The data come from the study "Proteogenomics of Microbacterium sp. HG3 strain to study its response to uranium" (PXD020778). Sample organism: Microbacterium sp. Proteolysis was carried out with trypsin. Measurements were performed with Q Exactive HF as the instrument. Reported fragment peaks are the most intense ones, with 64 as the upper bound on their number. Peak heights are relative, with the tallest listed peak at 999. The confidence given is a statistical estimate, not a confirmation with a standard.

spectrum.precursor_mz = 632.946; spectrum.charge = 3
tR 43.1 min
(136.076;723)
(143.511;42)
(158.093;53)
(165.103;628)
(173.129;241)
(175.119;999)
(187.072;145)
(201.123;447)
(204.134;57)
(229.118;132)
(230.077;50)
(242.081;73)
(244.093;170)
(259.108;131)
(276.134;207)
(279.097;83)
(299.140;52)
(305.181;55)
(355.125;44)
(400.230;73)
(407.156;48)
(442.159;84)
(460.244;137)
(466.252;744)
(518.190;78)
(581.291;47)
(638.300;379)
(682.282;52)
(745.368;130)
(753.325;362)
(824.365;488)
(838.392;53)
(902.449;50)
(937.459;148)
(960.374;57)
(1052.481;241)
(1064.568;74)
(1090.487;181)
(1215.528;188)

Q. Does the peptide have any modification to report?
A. No, none to report.

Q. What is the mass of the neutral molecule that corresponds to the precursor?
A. 1895.816 Da, the result of (m/z minus 1.00728) times 3.

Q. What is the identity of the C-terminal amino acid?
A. R, that is, arginine.

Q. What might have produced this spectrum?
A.
* FQGGEYYDLADGDGPHR, 99%

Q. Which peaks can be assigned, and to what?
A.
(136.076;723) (immonium Y)
(143.511;42) (?)
(158.093;53) (y1-NH3)
(165.103;628) (?)
(173.129;241) (?)
(175.119;999) (y1)
(187.072;145) (internal GE)
(201.123;447) (internal DL-CO)
(204.134;57) (?)
(229.118;132) (internal DL)
(230.077;50) (internal GDG)
(242.081;73) (?)
(244.093;170) (internal GGE)
(259.108;131) (b2-NH3)
(276.134;207) (b2)
(279.097;83) (internal YD)
(299.140;52) (?)
(305.181;55) (?)
(355.125;44) (?)
(400.230;73) (?)
(407.156;48) (internal GGEY)
(442.159;84) (internal YYD)
(460.244;137) (?)
(466.252;744) (y4)
(518.190;78) (?)
(581.291;47) (?)
(638.300;379) (y6)
(682.282;52) (b6)
(745.368;130) (?)
(753.325;362) (y7)
(824.365;488) (y8)
(838.392;53) (?)
(902.449;50) (?)
(937.459;148) (?)
(960.374;57) (b8)
(1052.481;241) (y10)
(1064.568;74) (?)
(1090.487;181) (?)
(1215.528;188) (y11)

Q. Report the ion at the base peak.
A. The signal at m/z 175.119 corresponds to y1, namely the last residue (R), charge 1+.

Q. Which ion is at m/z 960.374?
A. Ion b8 is the peak at m/z 960.374: the first 8 residues (FQGGEYYD), charge 1+.

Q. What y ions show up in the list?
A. y1, y4, y6, y7, y8, y10 and y11.

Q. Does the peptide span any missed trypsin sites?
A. Missed cleavages: none.